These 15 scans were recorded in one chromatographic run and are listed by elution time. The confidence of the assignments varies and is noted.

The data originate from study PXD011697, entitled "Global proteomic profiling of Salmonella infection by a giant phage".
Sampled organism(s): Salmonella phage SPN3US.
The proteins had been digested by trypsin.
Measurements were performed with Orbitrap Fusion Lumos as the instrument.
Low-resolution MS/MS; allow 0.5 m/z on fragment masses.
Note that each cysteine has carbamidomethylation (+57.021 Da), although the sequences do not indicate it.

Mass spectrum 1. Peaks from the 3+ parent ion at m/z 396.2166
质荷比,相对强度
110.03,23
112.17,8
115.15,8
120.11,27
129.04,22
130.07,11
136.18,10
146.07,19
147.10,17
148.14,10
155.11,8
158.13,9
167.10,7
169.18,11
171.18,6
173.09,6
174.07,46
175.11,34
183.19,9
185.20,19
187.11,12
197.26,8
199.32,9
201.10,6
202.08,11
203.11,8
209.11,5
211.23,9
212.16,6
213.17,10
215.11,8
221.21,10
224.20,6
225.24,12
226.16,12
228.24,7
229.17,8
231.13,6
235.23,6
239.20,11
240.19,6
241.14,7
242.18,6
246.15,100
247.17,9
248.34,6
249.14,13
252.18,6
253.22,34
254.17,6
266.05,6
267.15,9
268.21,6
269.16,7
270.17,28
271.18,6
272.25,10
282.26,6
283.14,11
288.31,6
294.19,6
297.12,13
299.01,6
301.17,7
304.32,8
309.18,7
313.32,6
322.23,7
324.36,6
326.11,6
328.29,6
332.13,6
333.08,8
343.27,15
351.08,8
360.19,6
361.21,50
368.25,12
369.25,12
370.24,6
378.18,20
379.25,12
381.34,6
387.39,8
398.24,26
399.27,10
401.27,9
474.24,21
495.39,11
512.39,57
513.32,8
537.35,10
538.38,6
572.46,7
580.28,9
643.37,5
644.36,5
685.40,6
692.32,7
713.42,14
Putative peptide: LRQPW[Dioxidation]IDAR (high, 90%)
What each peak is: 158.13 y1-NH3, 175.11 y1, 246.15 y2, 252.18 b2-H2O, 253.22 b2-NH3, 270.17 b2, 361.21 y3, 398.24 b3, 474.24 y4, 495.39 b4, 537.35 y8++, 692.32 y5, 713.42 b5

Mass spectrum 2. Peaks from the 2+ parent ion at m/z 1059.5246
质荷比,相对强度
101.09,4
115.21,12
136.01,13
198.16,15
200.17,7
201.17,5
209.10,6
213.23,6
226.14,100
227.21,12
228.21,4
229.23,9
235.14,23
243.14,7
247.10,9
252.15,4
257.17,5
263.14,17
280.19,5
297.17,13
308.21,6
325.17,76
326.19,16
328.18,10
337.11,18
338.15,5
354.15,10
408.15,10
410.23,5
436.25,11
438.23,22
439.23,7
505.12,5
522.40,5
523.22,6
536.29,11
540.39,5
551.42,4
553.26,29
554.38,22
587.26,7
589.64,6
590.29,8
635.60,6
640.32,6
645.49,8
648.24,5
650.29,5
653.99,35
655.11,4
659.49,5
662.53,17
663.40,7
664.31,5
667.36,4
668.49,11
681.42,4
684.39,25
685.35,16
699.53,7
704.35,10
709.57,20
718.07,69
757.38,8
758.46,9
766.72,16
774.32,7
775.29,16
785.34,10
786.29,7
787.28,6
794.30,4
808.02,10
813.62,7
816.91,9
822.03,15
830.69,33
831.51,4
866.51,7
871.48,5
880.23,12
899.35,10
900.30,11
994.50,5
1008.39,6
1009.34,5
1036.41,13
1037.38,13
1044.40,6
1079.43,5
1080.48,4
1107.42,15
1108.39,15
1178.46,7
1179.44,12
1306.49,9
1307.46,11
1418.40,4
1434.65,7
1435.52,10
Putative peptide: VYAGNE[Methyl]HNHAAQQPQVLDI (high, 85%)
What each peak is: 136.01 immonium Y, 235.14 a2, 247.10 y2, 263.14 b2, 505.12 b5, 587.26 y5, 648.24 b6, 653.99 b12++, 684.39 y6, 718.07 b13++, 757.38 a7, 785.34 b7, 830.69 b15++, 871.48 a8, 899.35 b8, 994.50 y9-NH3, 1036.41 b9, 1079.43 a10, 1107.42 b10, 1178.46 b11, 1306.49 b12, 1434.65 b13

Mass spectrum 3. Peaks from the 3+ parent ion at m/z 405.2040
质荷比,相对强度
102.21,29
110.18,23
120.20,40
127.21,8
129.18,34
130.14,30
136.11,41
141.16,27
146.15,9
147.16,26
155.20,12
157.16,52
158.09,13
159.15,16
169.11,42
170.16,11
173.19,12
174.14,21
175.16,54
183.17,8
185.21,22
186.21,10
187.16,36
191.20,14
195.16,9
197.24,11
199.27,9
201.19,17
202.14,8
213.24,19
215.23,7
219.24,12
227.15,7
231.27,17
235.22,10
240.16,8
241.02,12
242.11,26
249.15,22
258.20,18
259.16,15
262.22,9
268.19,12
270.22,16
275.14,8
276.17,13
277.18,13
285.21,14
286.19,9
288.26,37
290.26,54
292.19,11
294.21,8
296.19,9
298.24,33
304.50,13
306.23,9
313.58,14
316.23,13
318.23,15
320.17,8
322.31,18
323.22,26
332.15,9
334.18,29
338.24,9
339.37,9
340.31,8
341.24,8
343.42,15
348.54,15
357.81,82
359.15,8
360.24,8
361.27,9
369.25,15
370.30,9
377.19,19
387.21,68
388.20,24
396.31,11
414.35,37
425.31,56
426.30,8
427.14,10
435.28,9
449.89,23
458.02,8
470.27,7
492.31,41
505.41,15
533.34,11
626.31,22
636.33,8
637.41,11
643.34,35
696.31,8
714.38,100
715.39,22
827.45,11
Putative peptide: EGEAIAW[Dioxidation]HLR (high, 90%)
What each peak is: 110.18 immonium H, 157.16 y1-H2O, 159.15 a2, 169.11 b2-H2O, 175.16 y1, 187.16 b2, 270.22 y2-H2O, 288.26 y2, 316.23 b3, 357.81 y5++, 387.21 b4, 388.20 b4 iso1, 414.35 y6++, 425.31 y3, 426.30 y3 iso1, 449.89 y7++, 626.31 y4-NH3, 643.34 y4, 714.38 y5, 715.39 y5 iso1, 827.45 y6

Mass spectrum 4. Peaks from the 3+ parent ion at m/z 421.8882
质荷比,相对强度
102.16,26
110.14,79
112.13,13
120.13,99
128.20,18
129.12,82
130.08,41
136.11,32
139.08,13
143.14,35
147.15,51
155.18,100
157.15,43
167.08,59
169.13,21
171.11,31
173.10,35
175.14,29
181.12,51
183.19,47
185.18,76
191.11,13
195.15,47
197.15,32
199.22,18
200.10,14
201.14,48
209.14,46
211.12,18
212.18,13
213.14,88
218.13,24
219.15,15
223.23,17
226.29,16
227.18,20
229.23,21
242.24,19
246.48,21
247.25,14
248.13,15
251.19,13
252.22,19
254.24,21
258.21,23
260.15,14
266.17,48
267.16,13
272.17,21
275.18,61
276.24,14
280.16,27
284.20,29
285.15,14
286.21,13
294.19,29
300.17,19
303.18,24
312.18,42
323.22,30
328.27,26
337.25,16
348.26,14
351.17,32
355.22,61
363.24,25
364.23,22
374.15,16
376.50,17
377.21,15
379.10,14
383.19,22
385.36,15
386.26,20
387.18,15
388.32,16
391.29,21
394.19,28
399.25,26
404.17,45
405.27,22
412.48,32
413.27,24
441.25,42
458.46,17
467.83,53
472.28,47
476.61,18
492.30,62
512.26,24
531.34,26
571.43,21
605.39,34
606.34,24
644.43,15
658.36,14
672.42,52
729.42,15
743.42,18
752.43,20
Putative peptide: [Delta:H(2)C(2)]-EGVEAFIHHAK (high, 90%)
What each peak is: 110.14 immonium H, 120.13 immonium F, 129.12 y1-H2O, 147.15 y1, 185.18 a2, 195.15 b2-H2O, 213.14 b2, 218.13 y2, 284.20 a3, 294.19 b3-H2O, 303.18 y5++, 312.18 b3, 337.25 y3-H2O, 355.22 y3, 412.48 y7++, 441.25 b4, 492.30 y4, 512.26 b5, 605.39 y5, 752.43 y6

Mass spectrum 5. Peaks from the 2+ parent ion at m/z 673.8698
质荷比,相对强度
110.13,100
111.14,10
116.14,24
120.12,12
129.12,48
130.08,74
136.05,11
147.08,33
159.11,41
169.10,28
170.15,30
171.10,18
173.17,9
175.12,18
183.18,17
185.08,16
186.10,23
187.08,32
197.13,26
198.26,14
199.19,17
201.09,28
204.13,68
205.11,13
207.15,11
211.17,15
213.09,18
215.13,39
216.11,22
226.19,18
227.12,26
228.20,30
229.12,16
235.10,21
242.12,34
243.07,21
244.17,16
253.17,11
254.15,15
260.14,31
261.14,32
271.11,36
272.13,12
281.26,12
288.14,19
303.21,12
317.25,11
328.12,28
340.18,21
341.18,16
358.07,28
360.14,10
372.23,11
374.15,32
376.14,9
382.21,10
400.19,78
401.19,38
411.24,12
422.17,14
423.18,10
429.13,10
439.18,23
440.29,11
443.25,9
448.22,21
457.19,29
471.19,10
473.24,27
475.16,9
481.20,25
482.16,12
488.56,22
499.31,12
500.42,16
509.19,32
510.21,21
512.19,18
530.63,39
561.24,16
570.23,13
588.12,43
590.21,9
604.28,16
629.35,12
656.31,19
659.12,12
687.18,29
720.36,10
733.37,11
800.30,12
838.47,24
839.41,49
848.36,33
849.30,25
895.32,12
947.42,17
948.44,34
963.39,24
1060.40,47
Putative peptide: not identified

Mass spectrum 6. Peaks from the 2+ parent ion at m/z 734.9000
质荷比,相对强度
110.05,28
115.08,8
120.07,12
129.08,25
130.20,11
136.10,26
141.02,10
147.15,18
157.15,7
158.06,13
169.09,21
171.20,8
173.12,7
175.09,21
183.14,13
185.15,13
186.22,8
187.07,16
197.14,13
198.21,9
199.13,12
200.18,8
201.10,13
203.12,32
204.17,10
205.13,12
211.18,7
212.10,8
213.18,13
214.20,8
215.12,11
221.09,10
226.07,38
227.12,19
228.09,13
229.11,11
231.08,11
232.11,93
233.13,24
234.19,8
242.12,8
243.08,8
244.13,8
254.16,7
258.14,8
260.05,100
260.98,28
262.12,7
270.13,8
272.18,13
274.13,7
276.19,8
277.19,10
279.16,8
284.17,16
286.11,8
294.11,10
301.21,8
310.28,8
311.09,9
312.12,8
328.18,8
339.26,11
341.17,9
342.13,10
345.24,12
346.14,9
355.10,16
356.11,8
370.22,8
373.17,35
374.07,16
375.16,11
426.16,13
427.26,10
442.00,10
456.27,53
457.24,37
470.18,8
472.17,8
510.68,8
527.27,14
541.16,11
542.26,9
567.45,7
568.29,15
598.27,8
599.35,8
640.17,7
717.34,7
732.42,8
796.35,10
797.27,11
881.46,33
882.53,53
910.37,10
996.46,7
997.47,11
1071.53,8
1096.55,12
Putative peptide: CVIVDPGEAAPVLK as its M+1 isotope (very high, 99%)
What each peak is: 129.08 y1-H2O, 147.15 y1, 232.11 a2, 243.08 y2-NH3 or b2-NH3, 260.05 b2, 341.17 y3-H2O, 345.24 a3, 355.10 b3-H2O, 373.17 b3, 456.27 y4, 472.17 b4, 527.27 y5, 598.27 y6, 881.46 y9, 996.46 y10

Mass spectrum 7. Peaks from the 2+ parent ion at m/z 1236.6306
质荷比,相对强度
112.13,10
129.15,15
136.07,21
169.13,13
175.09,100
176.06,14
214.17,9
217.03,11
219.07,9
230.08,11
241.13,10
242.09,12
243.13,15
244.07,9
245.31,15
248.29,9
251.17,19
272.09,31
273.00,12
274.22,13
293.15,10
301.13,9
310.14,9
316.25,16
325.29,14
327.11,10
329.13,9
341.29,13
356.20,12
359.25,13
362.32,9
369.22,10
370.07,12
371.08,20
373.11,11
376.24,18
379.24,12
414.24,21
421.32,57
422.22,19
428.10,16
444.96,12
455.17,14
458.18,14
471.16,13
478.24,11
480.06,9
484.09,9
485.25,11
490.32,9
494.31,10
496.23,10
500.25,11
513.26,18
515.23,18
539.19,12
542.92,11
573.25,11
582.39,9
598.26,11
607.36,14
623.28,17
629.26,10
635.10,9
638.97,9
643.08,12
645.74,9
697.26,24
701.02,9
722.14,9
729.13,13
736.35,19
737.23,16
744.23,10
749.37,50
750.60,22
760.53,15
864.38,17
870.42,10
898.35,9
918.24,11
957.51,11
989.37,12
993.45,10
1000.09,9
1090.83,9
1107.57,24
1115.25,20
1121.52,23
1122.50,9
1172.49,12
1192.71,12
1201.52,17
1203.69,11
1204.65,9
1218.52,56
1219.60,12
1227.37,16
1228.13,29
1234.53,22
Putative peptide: IEQLREESHDIKEDFSNLIR as its M+1 isotope (very high, 99%)
What each peak is: 175.09 y1, 243.13 b2, 371.08 b3, 484.09 b4, 515.23 y4, 623.28 b5-NH3, 749.37 y6, 864.38 y7, 870.42 a7, 898.35 b7, 993.45 y8, 1121.52 y9, 1122.50 b9, 1234.53 y10

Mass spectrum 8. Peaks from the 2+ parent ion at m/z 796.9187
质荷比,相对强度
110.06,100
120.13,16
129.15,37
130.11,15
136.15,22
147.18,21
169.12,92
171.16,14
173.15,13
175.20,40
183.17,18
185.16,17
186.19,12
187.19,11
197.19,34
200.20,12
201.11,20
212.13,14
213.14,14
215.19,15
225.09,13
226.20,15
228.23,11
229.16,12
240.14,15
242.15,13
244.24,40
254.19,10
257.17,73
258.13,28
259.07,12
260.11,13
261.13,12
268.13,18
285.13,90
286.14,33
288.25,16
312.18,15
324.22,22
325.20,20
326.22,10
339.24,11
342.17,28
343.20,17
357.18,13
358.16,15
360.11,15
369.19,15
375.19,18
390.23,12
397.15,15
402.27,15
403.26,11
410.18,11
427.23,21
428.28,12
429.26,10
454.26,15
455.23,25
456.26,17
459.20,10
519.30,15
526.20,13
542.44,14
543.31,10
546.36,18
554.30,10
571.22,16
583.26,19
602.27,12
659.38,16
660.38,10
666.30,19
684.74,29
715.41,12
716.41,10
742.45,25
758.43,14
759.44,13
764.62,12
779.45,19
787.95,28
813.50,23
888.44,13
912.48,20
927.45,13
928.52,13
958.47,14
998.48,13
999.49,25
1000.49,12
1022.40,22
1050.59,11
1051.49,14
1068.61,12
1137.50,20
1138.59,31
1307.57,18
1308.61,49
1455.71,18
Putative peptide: HFGISYEVLSVGQR as its M+1 isotope (very high, 99%)
What each peak is: 120.13 immonium F, 136.15 immonium Y, 175.20 y1, 257.17 a2, 285.13 b2, 324.22 b3-H2O, 342.17 b3, 360.11 y3, 427.23 a4, 455.23 b4, 459.20 y4, 542.44 b5, 546.36 y5, 659.38 y6, 758.43 y7, 1050.59 y9, 1137.50 y10, 1307.57 y12

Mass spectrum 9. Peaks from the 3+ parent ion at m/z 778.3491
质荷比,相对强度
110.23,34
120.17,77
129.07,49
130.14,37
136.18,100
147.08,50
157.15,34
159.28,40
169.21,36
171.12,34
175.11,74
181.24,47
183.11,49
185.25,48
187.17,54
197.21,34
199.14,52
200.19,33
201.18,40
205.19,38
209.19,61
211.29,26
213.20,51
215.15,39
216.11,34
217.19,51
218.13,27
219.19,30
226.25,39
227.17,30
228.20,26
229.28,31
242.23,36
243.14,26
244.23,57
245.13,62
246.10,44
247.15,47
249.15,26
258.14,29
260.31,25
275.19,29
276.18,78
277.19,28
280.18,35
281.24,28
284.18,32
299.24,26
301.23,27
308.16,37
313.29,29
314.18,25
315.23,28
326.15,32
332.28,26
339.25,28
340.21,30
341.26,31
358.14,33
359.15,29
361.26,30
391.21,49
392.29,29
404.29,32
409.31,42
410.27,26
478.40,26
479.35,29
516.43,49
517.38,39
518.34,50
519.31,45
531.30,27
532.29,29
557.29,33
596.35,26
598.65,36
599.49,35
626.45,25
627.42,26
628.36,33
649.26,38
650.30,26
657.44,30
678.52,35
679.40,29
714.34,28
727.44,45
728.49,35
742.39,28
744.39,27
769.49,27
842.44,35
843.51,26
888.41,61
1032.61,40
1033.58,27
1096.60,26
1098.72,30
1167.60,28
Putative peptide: QDNAQGIDNSSGAAKM[Oxidation]YDFQR as its M+1 isotope (very low, 25%)
What each peak is: 120.17 immonium F, 136.18 immonium Y, 157.15 y1-H2O, 175.11 y1, 244.23 b2, 358.14 b3, 557.29 b5, 596.35 b6-H2O, 727.44 b7, 842.44 b8, 888.41 y16++

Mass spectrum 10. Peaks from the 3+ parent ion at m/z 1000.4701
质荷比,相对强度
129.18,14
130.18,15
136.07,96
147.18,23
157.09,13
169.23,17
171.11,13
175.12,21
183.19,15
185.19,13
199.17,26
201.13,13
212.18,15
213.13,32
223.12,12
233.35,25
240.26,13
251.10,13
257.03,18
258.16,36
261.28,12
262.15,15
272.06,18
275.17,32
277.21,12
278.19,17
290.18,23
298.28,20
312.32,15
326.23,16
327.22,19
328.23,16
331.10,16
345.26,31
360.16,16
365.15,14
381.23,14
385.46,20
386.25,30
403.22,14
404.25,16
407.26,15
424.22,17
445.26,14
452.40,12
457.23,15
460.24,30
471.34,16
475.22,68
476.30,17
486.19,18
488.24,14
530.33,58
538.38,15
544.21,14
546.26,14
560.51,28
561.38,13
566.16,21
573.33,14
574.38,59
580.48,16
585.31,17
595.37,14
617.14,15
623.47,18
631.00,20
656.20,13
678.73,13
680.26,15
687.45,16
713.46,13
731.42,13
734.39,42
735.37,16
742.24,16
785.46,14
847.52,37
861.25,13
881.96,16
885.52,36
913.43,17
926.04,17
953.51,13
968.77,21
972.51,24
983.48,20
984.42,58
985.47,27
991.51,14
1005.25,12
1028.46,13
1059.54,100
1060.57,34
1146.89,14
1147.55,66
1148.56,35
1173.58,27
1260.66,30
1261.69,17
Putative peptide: ATGNAAHFDVYILSDSYNPDICVAEQK as its M+1 isotope (very high, 99%)
What each peak is: 136.07 immonium Y, 147.18 y1, 212.18 b3-H2O, 258.16 y2-NH3, 275.17 y2, 312.32 b7++, 404.25 y3, 457.23 y4-H2O, 475.22 y4, 476.30 y4 iso1, 486.19 b6, 530.33 y9++, 574.38 y5, 631.00 b12++, 687.45 b13++, 734.39 y6, 735.37 y6 iso1, 847.52 y7, 885.52 b9, 913.43 b17++, 984.42 b10, 985.47 b10 iso1, 1059.54 y9, 1060.57 y9 iso1, 1147.55 b11, 1148.56 b11 iso1, 1173.58 y10, 1260.66 b12, 1261.69 b12 iso1

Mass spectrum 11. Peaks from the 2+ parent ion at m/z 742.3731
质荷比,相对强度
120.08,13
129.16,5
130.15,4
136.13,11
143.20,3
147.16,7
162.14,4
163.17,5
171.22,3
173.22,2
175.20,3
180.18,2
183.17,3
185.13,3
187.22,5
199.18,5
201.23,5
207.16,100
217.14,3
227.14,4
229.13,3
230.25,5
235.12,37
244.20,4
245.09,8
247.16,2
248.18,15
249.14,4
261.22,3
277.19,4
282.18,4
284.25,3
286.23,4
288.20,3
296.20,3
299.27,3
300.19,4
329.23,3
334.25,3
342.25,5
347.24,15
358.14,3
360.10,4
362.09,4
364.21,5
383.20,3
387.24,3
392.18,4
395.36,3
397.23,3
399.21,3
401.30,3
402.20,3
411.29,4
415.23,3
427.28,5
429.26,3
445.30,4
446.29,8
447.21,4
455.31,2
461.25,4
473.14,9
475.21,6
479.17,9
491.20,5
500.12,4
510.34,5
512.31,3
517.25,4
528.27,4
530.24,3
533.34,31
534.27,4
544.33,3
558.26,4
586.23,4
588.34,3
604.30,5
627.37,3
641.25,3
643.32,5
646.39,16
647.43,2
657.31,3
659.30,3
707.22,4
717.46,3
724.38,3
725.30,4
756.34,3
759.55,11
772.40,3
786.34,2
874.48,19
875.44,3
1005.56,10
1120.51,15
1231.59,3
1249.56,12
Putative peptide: SFQ[Deamidated]DMDLISVVTK (very high, 99%)
What each peak is: 120.08 immonium F, 147.16 y1, 207.16 a2, 217.14 b2-H2O, 235.12 b2, 248.18 y2, 329.23 y3-H2O, 347.24 y3, 364.21 b3, 446.29 y4, 461.25 b4-H2O, 479.17 b4, 533.34 y5, 534.27 y5 iso1, 646.39 y6, 647.43 y6 iso1, 707.22 b6-H2O, 725.30 b6, 759.55 y7, 874.48 y8, 875.44 y8 iso1, 1005.56 y9, 1120.51 y10 or b10-NH3, 1231.59 y11-H2O, 1249.56 y11

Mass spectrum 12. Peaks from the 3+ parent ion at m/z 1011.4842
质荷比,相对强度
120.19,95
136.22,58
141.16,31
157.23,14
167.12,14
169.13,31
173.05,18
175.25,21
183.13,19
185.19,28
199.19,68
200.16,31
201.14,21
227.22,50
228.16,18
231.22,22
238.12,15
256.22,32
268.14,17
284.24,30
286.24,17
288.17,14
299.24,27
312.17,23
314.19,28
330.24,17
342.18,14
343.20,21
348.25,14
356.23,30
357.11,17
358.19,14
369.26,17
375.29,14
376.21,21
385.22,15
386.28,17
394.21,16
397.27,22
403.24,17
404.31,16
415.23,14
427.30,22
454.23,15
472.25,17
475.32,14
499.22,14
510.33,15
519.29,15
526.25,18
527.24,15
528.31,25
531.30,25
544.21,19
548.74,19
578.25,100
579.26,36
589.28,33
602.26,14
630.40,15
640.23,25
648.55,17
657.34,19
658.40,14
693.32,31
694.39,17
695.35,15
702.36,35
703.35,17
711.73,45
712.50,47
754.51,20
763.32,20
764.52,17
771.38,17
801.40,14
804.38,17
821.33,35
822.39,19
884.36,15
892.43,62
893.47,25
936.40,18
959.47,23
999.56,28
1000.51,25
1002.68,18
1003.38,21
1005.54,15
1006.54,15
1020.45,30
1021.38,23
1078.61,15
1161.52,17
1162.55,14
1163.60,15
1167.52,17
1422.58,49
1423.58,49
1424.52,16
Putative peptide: LIEATEGGLDYFTTVPASFQAQDGQW[Dioxidation]R (high, 85%)
What each peak is: 120.19 immonium F, 136.22 immonium Y, 175.25 y1, 199.19 a2, 227.22 b2, 356.23 b3, 376.21 y2-NH3, 427.30 b4, 510.33 b5-H2O, 528.31 b5, 578.25 y4, 579.26 y4 iso1, 657.34 b6, 693.32 y5, 694.39 y5 iso1, 771.38 b8, 804.38 y6-NH3, 821.33 y6, 822.39 y6 iso1, 892.43 y7, 893.47 y7 iso1, 999.56 b10, 1005.54 parent-H2O+++, 1020.45 y8, 1021.38 y8 iso1, 1167.52 y9, 1422.58 y12, 1423.58 y12 iso1

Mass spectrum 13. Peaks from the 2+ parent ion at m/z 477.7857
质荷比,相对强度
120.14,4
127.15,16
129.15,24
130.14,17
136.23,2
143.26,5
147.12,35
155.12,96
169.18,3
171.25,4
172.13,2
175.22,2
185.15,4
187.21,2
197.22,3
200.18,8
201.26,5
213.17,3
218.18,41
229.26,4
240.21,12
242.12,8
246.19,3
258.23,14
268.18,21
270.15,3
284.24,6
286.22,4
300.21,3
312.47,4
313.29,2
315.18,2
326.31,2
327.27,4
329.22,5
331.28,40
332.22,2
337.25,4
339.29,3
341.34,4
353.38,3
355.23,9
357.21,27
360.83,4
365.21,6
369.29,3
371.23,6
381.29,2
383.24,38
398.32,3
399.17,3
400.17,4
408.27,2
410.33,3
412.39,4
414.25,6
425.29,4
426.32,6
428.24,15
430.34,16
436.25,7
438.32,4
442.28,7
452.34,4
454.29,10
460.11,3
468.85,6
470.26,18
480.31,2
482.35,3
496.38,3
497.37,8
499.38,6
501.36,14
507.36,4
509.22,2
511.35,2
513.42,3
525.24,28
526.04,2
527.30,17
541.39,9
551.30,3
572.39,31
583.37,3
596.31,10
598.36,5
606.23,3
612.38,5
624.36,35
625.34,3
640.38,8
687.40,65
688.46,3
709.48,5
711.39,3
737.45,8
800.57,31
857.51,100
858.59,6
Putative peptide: PGIDAAVLAK (very high, 99%)
What each peak is: 127.15 a2, 129.15 y1-H2O, 147.12 y1, 155.12 b2, 200.18 y2-H2O, 218.18 y2, 240.21 a3, 268.18 b3, 331.28 y3, 355.23 a4, 365.21 b4-H2O, 383.24 b4, 430.34 y4, 436.25 b5-H2O, 454.29 b5, 501.36 y5, 507.36 b6-H2O, 525.24 b6, 526.04 b6 iso1, 572.39 y6, 624.36 b7, 625.34 b7 iso1, 687.40 y7, 688.46 y7 iso1, 737.45 b8, 800.57 y8, 857.51 y9, 858.59 y9 iso1

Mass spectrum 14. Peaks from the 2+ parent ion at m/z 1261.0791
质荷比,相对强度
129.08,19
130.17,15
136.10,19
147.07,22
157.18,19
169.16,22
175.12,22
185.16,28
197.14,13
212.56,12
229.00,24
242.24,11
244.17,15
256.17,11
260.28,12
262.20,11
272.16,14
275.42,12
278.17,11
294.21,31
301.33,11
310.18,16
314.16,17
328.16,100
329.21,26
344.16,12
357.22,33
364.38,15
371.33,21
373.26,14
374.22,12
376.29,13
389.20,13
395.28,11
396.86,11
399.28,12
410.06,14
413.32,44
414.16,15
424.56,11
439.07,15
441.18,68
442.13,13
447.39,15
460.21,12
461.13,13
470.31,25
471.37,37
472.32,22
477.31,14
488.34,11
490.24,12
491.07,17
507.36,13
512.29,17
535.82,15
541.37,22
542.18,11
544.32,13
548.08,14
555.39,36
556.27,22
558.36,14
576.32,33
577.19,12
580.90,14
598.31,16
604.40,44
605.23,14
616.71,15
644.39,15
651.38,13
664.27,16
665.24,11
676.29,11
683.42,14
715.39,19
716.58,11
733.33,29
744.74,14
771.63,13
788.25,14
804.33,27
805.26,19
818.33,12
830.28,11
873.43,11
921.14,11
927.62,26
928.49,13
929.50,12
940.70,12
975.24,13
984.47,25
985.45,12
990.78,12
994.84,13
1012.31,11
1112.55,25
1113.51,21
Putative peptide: AIPDDLYEASAM[Oxidation]DGAGPFQNFFK as its M+1 isotope (very high, 99%)
What each peak is: 129.08 y1-H2O, 136.10 immonium Y, 147.07 y1, 157.18 a2, 185.16 b2, 294.21 y2, 441.18 y3, 442.13 y3 iso1, 512.29 b5, 555.39 y4, 683.42 y5, 927.62 y7, 928.49 y7 iso1, 984.47 y8, 985.45 y8 iso1, 1112.55 y10, 1113.51 y10 iso1

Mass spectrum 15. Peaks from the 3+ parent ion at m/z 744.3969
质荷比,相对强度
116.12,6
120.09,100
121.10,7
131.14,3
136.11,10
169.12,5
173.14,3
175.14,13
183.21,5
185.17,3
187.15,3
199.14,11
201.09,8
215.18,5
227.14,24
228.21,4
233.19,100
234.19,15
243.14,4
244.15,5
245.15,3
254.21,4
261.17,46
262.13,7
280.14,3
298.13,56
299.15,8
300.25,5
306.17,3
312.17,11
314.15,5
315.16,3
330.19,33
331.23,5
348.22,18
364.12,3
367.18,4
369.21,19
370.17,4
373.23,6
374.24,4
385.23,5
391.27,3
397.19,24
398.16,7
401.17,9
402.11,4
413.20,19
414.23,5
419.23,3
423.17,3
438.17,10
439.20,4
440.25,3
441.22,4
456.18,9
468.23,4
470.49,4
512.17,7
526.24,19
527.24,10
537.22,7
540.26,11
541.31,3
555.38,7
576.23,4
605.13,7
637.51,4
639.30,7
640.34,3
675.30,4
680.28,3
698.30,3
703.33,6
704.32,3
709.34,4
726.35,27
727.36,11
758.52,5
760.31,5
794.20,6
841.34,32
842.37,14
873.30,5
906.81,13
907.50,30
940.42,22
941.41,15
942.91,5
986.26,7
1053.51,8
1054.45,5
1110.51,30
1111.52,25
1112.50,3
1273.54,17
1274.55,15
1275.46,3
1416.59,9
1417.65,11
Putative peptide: FLSAPEAVE[Methyl]YGLVDSILTHR (high, 90%)
What each peak is: 120.09 immonium F, 136.11 immonium Y, 175.14 y1, 233.19 a2, 243.14 b2-H2O, 261.17 b2, 312.17 y2, 330.19 b3-H2O, 348.22 b3, 401.17 b4-H2O, 413.20 y3, 414.23 y3 iso1, 419.23 b4, 526.24 y4, 639.30 y5, 640.34 y5 iso1, 698.30 b7-H2O, 726.35 y6, 727.36 y6 iso1, 758.52 y13++, 841.34 y7, 842.37 y7 iso1, 906.81 y16++, 940.42 y8, 941.41 y8 iso1, 1053.51 y9, 1054.45 y9 iso1, 1110.51 y10, 1111.52 y10 iso1, 1273.54 y11, 1274.55 y11 iso1, 1416.59 y12